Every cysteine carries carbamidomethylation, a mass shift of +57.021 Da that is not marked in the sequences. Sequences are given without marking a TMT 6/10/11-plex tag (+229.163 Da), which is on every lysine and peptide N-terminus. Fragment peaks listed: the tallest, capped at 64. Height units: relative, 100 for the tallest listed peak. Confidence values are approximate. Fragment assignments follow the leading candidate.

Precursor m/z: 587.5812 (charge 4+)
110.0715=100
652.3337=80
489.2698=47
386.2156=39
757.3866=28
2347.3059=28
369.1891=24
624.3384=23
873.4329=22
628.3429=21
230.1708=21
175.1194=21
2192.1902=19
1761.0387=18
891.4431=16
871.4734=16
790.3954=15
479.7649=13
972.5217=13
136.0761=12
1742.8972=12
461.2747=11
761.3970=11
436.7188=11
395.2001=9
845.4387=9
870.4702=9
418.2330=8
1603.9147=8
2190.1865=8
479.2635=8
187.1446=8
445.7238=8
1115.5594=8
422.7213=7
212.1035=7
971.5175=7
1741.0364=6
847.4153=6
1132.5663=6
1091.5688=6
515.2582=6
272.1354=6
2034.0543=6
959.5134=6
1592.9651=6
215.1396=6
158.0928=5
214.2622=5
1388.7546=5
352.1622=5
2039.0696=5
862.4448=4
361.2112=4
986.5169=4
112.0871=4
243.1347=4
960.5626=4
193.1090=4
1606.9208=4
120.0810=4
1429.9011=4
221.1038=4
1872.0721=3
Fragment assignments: 175.1194 [y(1) +R], 1388.7546 [y(10)], 1429.9011 [b(6)], 1592.9651 [b(7) +Y], 158.0928 [y(1)-17], 2347.3059 [precursor], 112.0871 [Imm-R-17], 120.0810 [Imm-F], 136.0761 [Imm-Y], 230.1708 [whole tag]
Assignment: EKQDKIYFMAGSSR (strong)
PTMs: only the fixed ones | Elemental formula: C96[13C]12H174N23[15N]3O29S | Monoisotopic mass: 2346.2974 Da | Precursor mass error: -0.7 ppm | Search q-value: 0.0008 | Protein match: Endoplasmin (HSP90B1, P14625) | Protein positions: 533-546 | Measured neutral mass: 2346.296 Da | Order taken from the database: E1-D4, K5-I6, F8-S13

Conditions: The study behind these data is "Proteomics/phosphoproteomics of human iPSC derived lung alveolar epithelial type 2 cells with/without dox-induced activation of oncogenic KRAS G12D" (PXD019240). The sample analysed here came from Homo sapiens. Sample details: strain: iPSC line with NKX2-1 GFP and SFTPC tdTomato reporters; material: iPSC-derived alveolar epithelial type 2 cells; genotype: doxycycline-inducible KRAS G12D in AAVS1; extract: whole proteome; tmt mix: doxycycline vs vehicle. Digestion of the proteins employed trypsin. Data were collected on Q Exactive HF-X. The software merged each recognised isotope cluster into one peak at charge 1.